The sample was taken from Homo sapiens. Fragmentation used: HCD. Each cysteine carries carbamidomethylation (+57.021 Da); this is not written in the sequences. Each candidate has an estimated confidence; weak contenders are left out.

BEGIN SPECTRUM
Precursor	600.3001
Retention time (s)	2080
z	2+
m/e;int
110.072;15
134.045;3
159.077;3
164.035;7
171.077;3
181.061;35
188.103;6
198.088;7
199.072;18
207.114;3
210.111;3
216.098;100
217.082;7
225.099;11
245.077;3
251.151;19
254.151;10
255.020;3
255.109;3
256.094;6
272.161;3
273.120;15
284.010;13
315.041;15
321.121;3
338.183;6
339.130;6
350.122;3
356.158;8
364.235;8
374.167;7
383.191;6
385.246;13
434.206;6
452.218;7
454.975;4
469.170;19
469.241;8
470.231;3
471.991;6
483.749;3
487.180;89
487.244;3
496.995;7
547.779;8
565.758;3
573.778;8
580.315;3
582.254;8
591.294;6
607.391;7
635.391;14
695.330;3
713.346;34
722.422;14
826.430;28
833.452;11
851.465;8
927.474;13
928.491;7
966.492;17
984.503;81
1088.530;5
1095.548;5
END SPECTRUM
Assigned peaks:
m/z 110.072: Imm-H
m/z 134.045: y1
m/z 159.077: int GT
m/z 188.103: a2
m/z 198.088: b2-H2O
m/z 199.072: b2-NH3
m/z 216.098: b2
m/z 217.082: int SE
m/z 225.099: int HS
m/z 245.077: y2-H2O
m/z 251.151: int IH
m/z 254.151: int GTL-H2O
m/z 255.109: b3-H2O
m/z 256.094: b3-NH3
m/z 272.161: int GTL
m/z 273.120: b3
m/z 338.183: int IHS
m/z 350.122: y3
m/z 356.158: b4-H2O
m/z 364.235: int IIH
m/z 374.167: b4
m/z 385.246: int GTLI
m/z 469.170: y4-H2O
m/z 469.241: b5-H2O
m/z 483.749: y9-H2O++
m/z 487.180: y4
m/z 547.779: y10-H2O++
m/z 582.254: y5-H2O
m/z 591.294: prec-H2O++
m/z 713.346: y6
m/z 826.430: y7
m/z 833.452: b8-NH3
m/z 927.474: y8
m/z 966.492: y9-H2O
m/z 984.503: y9
Possible identities:
1. SQGTLIIHSED [very high, 99%]
Molecular formula: C50H82N14O20; Calculated mass: 1198.5830 Da; Mass error: +2.2 ppm; Intensity explained: 74%; Cleavages seen: 7 of 10; Organism: Homo sapiens; Stretches of unproven order: S1-Q2, S9-E10